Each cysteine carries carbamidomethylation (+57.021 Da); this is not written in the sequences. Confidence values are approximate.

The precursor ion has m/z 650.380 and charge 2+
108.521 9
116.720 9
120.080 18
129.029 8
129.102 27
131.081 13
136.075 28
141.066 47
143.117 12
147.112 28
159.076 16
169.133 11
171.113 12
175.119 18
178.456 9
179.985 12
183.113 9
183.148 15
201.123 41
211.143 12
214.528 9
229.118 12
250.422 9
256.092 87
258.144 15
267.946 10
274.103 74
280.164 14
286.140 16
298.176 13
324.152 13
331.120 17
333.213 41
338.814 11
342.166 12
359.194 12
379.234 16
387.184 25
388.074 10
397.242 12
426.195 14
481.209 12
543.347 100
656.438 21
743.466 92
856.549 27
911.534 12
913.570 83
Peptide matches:
- GTDLGISLPISVK (confidence 0.99)
Calculated mass: 1298.7446 Da | Intensity explained: 78% | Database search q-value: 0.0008 | Precursor neutral mass: 1298.745 Da | Residues whose order the peaks leave open: G1-T2, P9-I10, S11-V12
Matched peaks: 129.102 [y1-18], 131.081 [a2], 141.066 [b2-18], 143.117 [int(LG-28)], 147.112 [y1], 159.076 [b2], 171.113 [int(LG)], 183.113 [int(IS-18)], 183.148 [int(LP-28)], 201.123 [int(IS)], 211.143 [int(LP)], 229.118 [int(DL)], 256.092 [b3-18], 258.144 [int(GIS)], 274.103 [b3], 280.164 [int(SLP-18)], 286.140 [int(DLG)], 298.176 [int(SLP)], 333.213 [y3], 359.194 [a4], 387.184 [b4], 397.242 [int(PISV)], 426.195 [b5-18], 543.347 [y5], 656.438 [y6], 743.466 [y7], 856.549 [y8], 913.570 [y9]

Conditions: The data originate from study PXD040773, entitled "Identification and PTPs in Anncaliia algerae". Organism of origin: Anncaliia algerae. Conditions of this sample: material: purified polar tubes from germinated spores; extract: total extract: 2.5% SDS with 100 mM DTT. The proteins had been digested by trypsin. Data were collected with HCD fragmentation on Q Exactive HF.